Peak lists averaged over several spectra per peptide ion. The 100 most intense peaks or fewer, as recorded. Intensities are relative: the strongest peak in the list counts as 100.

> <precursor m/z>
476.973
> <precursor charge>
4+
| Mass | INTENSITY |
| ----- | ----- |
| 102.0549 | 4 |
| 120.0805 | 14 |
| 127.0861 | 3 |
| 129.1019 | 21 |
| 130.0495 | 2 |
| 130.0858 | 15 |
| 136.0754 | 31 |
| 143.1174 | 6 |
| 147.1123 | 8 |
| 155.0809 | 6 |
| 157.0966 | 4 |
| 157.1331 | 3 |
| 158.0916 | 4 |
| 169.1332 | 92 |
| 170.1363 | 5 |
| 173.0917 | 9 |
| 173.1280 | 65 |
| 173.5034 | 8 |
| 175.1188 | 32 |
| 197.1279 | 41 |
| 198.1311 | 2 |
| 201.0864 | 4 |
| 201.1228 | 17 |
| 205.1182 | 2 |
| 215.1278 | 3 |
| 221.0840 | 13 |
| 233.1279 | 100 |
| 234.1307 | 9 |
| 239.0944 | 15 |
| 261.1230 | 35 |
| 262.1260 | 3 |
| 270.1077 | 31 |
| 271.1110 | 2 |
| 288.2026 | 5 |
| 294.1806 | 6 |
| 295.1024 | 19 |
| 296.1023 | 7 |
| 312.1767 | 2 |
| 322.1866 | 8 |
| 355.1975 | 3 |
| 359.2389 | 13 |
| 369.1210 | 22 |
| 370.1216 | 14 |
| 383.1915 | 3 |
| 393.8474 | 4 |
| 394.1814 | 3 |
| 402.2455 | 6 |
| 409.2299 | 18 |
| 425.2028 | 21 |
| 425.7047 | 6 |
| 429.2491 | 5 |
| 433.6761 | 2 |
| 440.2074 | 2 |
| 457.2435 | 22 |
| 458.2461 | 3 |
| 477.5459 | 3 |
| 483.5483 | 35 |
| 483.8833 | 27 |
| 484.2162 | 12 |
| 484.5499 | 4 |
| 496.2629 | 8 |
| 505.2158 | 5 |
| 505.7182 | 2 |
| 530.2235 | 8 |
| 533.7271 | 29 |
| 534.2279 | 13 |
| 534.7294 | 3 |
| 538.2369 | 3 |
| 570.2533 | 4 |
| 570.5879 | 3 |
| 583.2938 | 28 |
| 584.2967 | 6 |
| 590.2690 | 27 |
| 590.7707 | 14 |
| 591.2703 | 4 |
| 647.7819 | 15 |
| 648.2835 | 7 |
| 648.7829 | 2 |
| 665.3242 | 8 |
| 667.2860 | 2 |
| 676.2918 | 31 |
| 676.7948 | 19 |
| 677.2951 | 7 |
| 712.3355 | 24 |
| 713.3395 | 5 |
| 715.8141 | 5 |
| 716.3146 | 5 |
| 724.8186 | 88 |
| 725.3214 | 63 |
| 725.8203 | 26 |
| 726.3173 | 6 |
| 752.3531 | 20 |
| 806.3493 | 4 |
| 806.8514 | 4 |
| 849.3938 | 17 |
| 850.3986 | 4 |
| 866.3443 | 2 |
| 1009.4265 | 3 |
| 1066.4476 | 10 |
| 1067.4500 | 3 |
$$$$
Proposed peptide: PVPYPGDLGC[+57.0215]HESSPHR (0.99)
Modified residues: carbamidomethylation on C10
Formula: C82H121N25O26S
Monoisotopic mass: 1903.8635 Da
Backbone bonds with an ion: 15 of 16
Protein match: Keratinocyte proline-rich protein (KPRP, Q5T749)
Order taken from the database: P1-V2
Explained peaks: PY-CO internal (233.13), a2 (169.13), y13++ (724.82), y13++ isotope (725.32), b2 (197.13), y13+++ (483.55), PY internal (261.12), y1 (175.12), PGD internal (270.11), y12++ (676.29), immonium Y (136.08), y9++ (533.73), y5 (583.29), y13+++ isotope (483.88), y10++ (590.27), y13++ 2nd isotope (725.82), y6 (712.34), b4 (457.24), y7++ (425.20), y12++ isotope (676.79), y3 (409.23), y7 (849.39), y11++ (647.78), y10++ isotope (590.77), y9++ isotope (534.23), y13+++ 2nd isotope (484.22), y9 (1066.45), PY-CO internal isotope (234.13), y4 (496.26), PYPGD internal (530.22), y11++ isotope (648.28), y12++ 2nd isotope (677.30), y5 isotope (584.30), y13++ 3rd isotope (726.32), b3 (294.18), PG internal (155.08), y7++ isotope (425.70), y13-H2O++ (715.81), a4 (429.25), a2 isotope (170.14), y8++ (505.22), y13-H2O++ isotope (716.31), y6 isotope (713.34), y10+++ (393.85), y14++ (806.35), immonium E (102.05), y15+++ (570.25), y7 isotope (850.40), y10++ 2nd isotope (591.27), y14++ isotope (806.85), y13+++ 3rd isotope (484.55), y1-NH3 (158.09), PY internal isotope (262.13), y9 isotope (1067.45), y9++ 2nd isotope (534.73), y15+++ isotope (570.59), PG-CO internal (127.09), y8 (1009.43), y10+++ isotope (394.18), b4 isotope (458.25), PGDL internal (383.19), y11++ 2nd isotope (648.78), y2 (312.18), b2 isotope (198.13), PGDLG internal (440.21), y3++ (205.12), y12-H2O++ (667.29), PGD internal isotope (271.11), y8++ isotope (505.72)

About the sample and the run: Organism of origin: Homo sapiens. Fragmentation | HCD.